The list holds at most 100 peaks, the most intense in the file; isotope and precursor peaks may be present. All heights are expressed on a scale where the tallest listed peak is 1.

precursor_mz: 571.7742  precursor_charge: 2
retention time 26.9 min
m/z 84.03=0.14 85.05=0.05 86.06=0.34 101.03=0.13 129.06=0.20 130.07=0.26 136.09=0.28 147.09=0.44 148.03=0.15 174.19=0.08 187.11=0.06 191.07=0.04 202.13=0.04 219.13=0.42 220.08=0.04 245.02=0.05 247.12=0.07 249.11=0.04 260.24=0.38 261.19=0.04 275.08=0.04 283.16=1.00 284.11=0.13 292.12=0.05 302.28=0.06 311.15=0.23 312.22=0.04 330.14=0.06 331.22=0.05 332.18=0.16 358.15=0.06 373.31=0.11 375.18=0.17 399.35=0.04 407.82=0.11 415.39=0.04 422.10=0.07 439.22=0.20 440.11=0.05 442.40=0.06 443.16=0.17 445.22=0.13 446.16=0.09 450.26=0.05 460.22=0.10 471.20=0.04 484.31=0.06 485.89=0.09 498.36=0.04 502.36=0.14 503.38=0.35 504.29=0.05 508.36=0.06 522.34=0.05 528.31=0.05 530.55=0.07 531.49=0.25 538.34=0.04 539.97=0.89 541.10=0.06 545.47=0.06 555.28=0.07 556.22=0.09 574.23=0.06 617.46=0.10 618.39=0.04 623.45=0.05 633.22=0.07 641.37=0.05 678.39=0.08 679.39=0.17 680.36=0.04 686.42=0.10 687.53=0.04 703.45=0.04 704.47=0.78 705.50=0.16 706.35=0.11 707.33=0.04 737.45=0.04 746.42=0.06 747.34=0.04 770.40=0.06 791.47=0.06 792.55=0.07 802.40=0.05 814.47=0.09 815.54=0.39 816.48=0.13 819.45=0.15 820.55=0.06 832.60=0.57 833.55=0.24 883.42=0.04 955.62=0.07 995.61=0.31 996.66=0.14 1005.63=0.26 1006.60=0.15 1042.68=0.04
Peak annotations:
imm. L/I: 86.06
y1-H2O: 129.06
y1-NH3: 130.07
imm. Y: 136.09
y1: 147.09
y2: 260.24
a2: 283.16
b2: 311.15
y3: 373.31
b3-NH3: 422.10
b3: 439.22
b3 iso1: 440.11
y4-H2O: 484.31
y4: 502.36
y5: 617.46
y5 iso1: 618.39
b5: 641.37
y6-H2O: 686.42
y6-H2O iso1: 687.53
y6: 704.47
y6 iso1: 705.50
b6: 770.40
y7-H2O: 814.47
y7: 832.60
y7 iso1: 833.55
b7: 883.42
y8: 995.61
y8 iso1: 996.66
Proposed sequence: M[+15.9949]YQSDEIIK
Certainty: very high
Modifications: oxidation on M1 | Formula: C49H79N11O18S | Theoretical neutral mass: 1141.5325 Da | Precursor mass error: +1.2 ppm | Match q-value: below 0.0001 | Protein's organism: Toxoplasma gondii | Neutral mass: 1141.534 Da | Residues whose order the peaks leave open: none

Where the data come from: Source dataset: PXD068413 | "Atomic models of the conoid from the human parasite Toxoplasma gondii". Taxonomy: Toxoplasma gondii. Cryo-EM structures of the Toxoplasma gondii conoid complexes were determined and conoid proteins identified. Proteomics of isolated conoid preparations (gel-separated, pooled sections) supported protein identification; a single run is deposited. Proteolysis was carried out with trypsin. The measurements were made on Orbitrap Eclipse. Fragments were measured at unit resolution, so match them within 0.5 m/z.